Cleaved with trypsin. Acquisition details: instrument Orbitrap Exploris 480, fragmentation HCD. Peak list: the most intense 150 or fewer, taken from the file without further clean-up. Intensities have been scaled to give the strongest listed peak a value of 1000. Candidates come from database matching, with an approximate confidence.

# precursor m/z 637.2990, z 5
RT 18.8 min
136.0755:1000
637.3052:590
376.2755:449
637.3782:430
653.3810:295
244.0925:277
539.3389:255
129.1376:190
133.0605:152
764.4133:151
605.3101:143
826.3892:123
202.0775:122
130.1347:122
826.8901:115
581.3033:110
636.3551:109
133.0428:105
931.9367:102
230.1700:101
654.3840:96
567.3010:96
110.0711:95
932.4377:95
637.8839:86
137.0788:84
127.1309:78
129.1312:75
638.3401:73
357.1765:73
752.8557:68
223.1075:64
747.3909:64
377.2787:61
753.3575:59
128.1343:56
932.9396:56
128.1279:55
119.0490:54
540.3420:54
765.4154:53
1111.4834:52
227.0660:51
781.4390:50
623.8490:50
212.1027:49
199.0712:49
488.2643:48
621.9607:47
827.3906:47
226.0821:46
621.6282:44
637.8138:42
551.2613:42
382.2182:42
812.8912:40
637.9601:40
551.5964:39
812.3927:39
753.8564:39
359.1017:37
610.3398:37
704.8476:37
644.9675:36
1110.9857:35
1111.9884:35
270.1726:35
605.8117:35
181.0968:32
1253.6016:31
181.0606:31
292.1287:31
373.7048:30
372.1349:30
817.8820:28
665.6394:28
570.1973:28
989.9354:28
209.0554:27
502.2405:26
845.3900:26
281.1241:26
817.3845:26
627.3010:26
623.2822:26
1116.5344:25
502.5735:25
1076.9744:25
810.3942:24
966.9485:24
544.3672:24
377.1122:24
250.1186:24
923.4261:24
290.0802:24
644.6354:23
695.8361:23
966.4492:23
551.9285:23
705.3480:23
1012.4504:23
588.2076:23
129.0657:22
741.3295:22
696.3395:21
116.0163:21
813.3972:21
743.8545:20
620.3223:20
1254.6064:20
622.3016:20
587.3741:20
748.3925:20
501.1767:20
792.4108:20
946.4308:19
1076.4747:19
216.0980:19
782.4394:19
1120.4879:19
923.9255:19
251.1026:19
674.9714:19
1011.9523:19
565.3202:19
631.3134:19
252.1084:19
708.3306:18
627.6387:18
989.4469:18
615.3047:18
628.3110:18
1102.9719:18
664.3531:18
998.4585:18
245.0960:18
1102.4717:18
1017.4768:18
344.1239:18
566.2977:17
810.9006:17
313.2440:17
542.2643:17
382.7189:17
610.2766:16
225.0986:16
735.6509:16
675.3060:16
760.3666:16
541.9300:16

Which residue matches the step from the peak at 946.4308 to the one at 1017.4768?
Between the peaks lies a gap of 71.0460, matching alanine (A), for which the residue mass is 71.0371.

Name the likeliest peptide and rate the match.
DQLVDHHTAVHHNFPNC(+57.02)ESYQNYK(+229.16) (prob. 0.99)

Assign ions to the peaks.
imm(H) (110.0711), tag reporter (127.1309), tag reporter (128.1279), tag reporter (128.1343), tag reporter (129.1312), tag reporter (129.1376), tag reporter (130.1347), imm(C(cam)) (133.0428), imm(Y) (136.0755), imm(Y) 13C (137.0788), internal-PN (212.1027), a2 (216.0980), internal-SY-CO (223.1075), b2-H2O (226.0821), b2-NH3 (227.0660), tag ion (230.1700), b2 (244.0925), b2 13C (245.0960), internal-SY (251.1026), internal-HN (252.1084), y2++ (270.1726), internal-C(+57.02)E (290.0802), internal-YQ (292.1287), b3 (357.1765), internal-C(+57.02)ES-H2O (359.1017), internal-PNC(+57.02) (372.1349), y1 (376.2755), internal-C(+57.02)ES (377.1122), y1 13C (377.2787), internal-PNC(+57.02)E (501.1767), b13+++ (502.2405), b13+++ 13C (502.5735), y2 (539.3389), y2 13C (540.3420), b14+++ (551.2613), b14+++ 13C (551.5964), b14+++ 13C2 (551.9285), internal-PNC(+57.02)ES (588.2076), b16+++ (621.6282), b16+++ 13C (621.9607), b11++ (627.3010), y3 (653.3810), y3 13C (654.3840), b17+++ (674.9714), b17+++ 13C (675.3060), b12++ (695.8361), b12++ 13C (696.3395), b6 (708.3306), b13-H2O++ (743.8545), b13++ (752.8557), b13++ 13C (753.3575), b13++ 13C2 (753.8564), y4-NH3 (764.4133), y4-NH3 13C (765.4154), y4 (781.4390), y4 13C (782.4394), b14-H2O++ (817.3845), b14-H2O++ 13C (817.8820), b14++ (826.3892), b14++ 13C (826.8901), b14++ 13C2 (827.3906), b7 (845.3900), b16-NH3++ (923.4261), b16-NH3++ 13C (923.9255), b16++ (931.9367), b16++ 13C (932.4377), b16++ 13C2 (932.9396), b8 (946.4308), b17++ (1011.9523), b17++ 13C (1012.4504), b9 (1017.4768), b18++ (1076.4747), b18++ 13C (1076.9744), b19-H2O++ (1110.9857), b19-H2O++ 13C (1111.4834), b19-H2O++ 13C2 (1111.9884), b10 (1116.5344), b11 (1253.6016), b11 13C (1254.6064)